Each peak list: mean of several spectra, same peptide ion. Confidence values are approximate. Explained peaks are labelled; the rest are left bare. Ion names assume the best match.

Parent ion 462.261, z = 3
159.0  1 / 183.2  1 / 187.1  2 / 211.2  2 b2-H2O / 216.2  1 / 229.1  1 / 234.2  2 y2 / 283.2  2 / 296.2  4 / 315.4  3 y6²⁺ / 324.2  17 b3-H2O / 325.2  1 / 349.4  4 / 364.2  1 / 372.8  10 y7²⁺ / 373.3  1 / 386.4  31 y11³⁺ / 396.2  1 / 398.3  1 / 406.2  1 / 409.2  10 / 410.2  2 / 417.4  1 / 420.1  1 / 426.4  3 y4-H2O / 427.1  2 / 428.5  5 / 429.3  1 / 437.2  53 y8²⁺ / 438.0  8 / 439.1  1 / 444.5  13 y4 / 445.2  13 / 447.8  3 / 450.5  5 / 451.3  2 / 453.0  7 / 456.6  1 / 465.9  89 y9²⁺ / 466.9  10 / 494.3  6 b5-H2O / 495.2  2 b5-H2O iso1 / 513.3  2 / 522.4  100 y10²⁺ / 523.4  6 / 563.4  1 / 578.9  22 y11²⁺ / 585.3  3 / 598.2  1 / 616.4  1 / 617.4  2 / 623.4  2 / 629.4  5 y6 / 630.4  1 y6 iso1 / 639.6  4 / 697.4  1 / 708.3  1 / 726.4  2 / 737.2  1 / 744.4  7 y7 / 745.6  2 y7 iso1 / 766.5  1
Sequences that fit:
#1 EVILGEDGKPLSK (prob. 99%)
Modified residues: none; Elemental formula: C61H105N15O21; Calculated monoisotopic mass: 1383.7609 Da; Share of listed intensity explained: 75%; Backbone bonds with an ion: 8 of 12; From protein: Aspartate--tRNA ligase, cytoplasmic (dps1, O74407)

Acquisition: Source species: Schizosaccharomyces pombe. Ion dissociation was performed by CID. Expect fragment mass errors of up to 0.5 m/z.